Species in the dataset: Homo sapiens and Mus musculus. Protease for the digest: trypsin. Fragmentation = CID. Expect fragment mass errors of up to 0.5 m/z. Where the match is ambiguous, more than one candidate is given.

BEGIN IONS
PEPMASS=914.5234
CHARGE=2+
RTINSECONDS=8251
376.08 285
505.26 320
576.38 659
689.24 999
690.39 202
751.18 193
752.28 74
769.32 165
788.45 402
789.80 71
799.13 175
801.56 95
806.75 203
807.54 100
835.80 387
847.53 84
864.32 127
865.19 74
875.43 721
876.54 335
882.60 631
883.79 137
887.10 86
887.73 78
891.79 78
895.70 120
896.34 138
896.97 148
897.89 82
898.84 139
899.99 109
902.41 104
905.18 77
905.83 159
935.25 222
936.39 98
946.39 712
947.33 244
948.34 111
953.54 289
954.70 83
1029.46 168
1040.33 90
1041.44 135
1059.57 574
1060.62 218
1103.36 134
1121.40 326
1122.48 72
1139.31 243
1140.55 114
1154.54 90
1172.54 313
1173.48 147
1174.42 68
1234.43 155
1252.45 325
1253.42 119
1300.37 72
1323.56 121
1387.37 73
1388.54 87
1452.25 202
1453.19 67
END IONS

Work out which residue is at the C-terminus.
Lysine [K].

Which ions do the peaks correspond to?
376.08 -> y1+ | 505.26 -> y2+ | 576.38 -> y3+ | 689.24 -> y4+ | 788.45 -> y5+ | 875.43 -> y6+ | 946.39 -> y7+ | 1059.57 -> y8+ | 1172.54 -> y9+ | 835.80 -> y14++ | 769.32 -> b8+ | 882.60 -> b9+ | 953.54 -> b10+ | 1040.33 -> b11+ | 1139.31 -> b12+ | 1252.45 -> b13+ | 1323.56 -> b14+ | 1154.54 -> y9-H2O+ | 751.18 -> b8-H2O+ | 864.32 -> b9-H2O+ | 935.25 -> b10-H2O+ | 1121.40 -> b12-H2O+ | 1234.43 -> b13-H2O+ | 690.39 -> y4+ 13C | 865.19 -> b9-H2O+ 13C | 876.54 -> y6+ 13C | 883.79 -> b9+ 13C | 947.33 -> y7+ 13C | 954.70 -> b10+ 13C | 1060.62 -> y8+ 13C | 1173.48 -> y9+ 13C | 1253.42 -> b13+ 13C

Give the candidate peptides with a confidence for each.
SAGPQSQLLASVIAEK[TMT6plex]
Estimated probability: 99%

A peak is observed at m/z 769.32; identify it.
m/z 769.32 corresponds to b8+, i.e. the first 8 residues (SAGPQSQL), charge 1+.

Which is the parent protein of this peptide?
Beta-adducin (ADD2, P35612, Homo sapiens), residues 512 to 527; it is shared, with other genes numbering 1.